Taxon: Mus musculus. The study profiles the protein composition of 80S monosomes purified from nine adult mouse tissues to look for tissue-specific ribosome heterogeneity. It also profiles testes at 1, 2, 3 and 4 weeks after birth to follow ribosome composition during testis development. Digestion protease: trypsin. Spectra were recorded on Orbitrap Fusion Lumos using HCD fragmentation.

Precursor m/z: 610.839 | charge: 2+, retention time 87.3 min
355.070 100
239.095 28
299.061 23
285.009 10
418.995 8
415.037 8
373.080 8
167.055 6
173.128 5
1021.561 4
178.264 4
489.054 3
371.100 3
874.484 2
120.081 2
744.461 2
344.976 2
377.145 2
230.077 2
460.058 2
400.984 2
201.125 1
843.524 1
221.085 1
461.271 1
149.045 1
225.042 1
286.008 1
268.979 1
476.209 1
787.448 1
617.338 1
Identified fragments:
mz,ion
787.448,y6
874.484,y7
1021.561,y8
120.081,F immonium
Peptide candidates:
* KAFSRQNIEK - strong
Modified residues: none; Elemental formula: C53H89N17O16; Monoisotopic mass: 1219.6673 Da; Residues the ladder does not order: K1-A2, R5-K10